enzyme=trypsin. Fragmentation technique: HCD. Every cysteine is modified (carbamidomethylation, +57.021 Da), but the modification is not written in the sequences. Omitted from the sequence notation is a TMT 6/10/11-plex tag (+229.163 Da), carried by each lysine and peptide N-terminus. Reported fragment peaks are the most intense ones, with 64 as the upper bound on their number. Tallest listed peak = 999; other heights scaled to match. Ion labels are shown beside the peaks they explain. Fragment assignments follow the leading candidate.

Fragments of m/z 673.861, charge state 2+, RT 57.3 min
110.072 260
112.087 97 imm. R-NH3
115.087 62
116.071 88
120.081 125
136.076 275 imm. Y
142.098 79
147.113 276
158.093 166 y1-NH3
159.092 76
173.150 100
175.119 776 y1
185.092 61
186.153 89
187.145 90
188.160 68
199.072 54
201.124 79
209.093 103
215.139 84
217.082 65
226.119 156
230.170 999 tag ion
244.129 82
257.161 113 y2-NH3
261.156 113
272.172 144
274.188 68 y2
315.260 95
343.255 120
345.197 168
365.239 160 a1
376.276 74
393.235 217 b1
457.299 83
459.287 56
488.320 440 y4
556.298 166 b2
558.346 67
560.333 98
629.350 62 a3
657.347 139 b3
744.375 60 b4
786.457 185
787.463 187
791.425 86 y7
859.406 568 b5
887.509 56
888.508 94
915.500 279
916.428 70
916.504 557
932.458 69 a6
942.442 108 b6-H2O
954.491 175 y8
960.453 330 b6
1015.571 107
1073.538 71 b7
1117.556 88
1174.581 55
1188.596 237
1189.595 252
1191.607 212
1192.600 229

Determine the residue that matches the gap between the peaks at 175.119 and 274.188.
Gap: 99.069 | Match: valine (V) | Residue mass: 99.068

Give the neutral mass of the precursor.
1345.707 Da, calculated as (m/z − 1.00728) × 2.

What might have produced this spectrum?
YYTSDTIVR
ID confidence: 99%
Next best: nothing close

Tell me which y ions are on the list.
y1, y2, y4, y7 and y8.

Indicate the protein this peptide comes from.
Ubiquitin carboxyl-terminal hydrolase 30 homolog (Usp30, Q9W462), residues 522 to 530.

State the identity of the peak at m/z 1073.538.
Ion: b7. m/z: 1073.538. Corresponds to the first 7 residues (YYTSDTI), charge 1+.